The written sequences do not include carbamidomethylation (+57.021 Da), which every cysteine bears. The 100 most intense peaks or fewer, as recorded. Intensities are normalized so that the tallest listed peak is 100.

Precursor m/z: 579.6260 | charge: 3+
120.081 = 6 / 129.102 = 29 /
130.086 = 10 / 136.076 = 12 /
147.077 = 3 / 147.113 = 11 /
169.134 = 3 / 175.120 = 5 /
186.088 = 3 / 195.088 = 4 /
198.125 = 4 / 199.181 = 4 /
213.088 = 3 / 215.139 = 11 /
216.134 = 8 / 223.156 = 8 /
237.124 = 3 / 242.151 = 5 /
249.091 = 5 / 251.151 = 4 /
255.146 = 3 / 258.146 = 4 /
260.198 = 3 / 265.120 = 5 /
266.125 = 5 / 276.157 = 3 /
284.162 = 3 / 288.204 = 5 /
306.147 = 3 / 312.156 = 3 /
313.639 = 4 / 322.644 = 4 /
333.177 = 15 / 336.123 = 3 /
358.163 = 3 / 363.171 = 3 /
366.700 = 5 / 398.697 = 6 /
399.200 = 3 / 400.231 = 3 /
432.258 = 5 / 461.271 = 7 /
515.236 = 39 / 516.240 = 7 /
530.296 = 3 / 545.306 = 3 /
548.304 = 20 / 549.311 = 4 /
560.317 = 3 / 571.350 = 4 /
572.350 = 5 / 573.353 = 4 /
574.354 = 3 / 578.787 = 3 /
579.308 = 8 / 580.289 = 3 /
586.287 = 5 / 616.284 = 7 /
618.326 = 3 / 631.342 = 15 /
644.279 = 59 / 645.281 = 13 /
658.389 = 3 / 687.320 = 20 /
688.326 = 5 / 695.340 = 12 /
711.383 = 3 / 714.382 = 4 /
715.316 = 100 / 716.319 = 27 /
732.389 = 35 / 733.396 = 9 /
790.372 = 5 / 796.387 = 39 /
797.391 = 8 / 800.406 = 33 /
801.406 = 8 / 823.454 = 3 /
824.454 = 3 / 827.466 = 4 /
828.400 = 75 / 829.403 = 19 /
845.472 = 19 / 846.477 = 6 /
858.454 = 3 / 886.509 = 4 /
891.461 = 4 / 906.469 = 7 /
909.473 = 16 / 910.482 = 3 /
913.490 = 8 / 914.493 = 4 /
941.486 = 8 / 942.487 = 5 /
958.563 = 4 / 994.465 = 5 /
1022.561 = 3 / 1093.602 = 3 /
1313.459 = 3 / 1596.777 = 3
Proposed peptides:
  RGWDEALLTM(ox)SKGEK, near certain
Chemical formula: C74H121N21O25S
Mass error: -0.1 ppm
Explained intensity: 81%
Bond coverage: 11 of 14
Taxon: Homo sapiens
Observed mass: 1735.856 Da
Residues whose order the peaks leave open: R1-D4
What each peak is: y1-18 129.102, y1-17 130.086, y1 147.113, internal-SK-18 198.125, internal-LT 215.139, internal-SK 216.134, internal-TM(ox) 249.091, y2-18 258.146, y2 276.157, b5-18(2+) 313.639, b5(2+) 322.644, y3 333.177, internal-TM(ox)S 336.123, b6(2+) 358.163, internal-M(ox)SK 363.171, y7-64(2+) 366.700, y7(2+) 398.697, y7(2+) M+1 399.200, y4 461.271, b4 515.236, b4 M+1 516.240, y5-18 530.296, y5 548.304, y5 M+1 549.311, b10-18(2+) 586.287, a5 616.284, y6-64 631.342, b5 644.279, b5 M+1 645.281, a6 687.320, a6 M+1 688.326, y6 695.340, b6 715.316, b6 M+1 716.319, y7-64 732.389, y7-64 M+1 733.396, y7 796.387, y7 M+1 797.391, a7 800.406, a7 M+1 801.406, b7 828.400, b7 M+1 829.403, y8-64 845.472, y8-64 M+1 846.477, y8-18 891.461, y8 909.473, y8 M+1 910.482, a8 913.490, a8 M+1 914.493, b8 941.486, b8 M+1 942.487, y9-64 958.563, y9 1022.561, y10 1093.602

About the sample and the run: Sample source (organism): Homo sapiens. Sample conditions: clinical group: histologically normal; time: fetal; material: liver; extract: basic reversed-phase peptide fractionation; method: basic reversed-phase fractionation, LTQ Orbitrap Elite; fraction: 23. Ion dissociation was performed by HCD.